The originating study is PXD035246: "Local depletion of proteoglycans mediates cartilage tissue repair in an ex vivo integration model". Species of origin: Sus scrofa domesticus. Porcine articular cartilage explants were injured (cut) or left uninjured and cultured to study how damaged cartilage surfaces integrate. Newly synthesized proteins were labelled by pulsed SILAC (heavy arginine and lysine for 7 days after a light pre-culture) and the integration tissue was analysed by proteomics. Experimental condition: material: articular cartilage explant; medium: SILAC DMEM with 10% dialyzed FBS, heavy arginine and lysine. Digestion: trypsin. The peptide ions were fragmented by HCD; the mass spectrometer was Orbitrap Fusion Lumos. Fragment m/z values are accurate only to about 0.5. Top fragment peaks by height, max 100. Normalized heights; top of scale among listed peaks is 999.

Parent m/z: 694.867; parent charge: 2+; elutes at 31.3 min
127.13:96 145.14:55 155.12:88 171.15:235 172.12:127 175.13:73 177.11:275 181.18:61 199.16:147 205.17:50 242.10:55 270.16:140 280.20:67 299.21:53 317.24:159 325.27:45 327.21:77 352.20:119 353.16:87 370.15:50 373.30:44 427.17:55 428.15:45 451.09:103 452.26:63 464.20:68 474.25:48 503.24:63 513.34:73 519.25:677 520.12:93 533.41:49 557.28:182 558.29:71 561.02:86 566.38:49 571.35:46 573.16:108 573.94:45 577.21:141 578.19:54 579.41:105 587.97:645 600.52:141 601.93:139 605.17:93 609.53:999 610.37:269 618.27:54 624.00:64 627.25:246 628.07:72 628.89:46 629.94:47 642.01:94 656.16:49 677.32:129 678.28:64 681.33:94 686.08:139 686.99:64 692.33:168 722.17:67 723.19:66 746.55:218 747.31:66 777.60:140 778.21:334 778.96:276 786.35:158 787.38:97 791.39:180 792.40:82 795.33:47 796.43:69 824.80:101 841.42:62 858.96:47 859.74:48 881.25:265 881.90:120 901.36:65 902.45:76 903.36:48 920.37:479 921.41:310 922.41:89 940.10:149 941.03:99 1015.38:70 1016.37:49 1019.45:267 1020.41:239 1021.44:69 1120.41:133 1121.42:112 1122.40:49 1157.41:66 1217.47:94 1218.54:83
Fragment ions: 609.53: y11++; 920.37: y8; 921.41: y8 M+1; 1019.45: y9; 791.39: y7; 692.33: y6; 577.21: y5; 1120.41: y10; 1121.42: y10 M+1; 451.09: b5-H2O; 1217.47: y11 or b12-NH3; 155.12: y1; 792.40: y7 M+1; 327.21: y3; 902.45: y8-H2O; 464.20: y4; 578.19: y5 M+1; 370.15: b4; 795.33: b8-NH3
Leading candidate: GNPTVEVDLHTAK(+8)
Reliability: near certain
Calculated mass: 1387.7187 Da; Matched intensity: 27%; Neutral mass: 1387.719 Da; Residues whose order the peaks leave open: G1-N2, T11-A12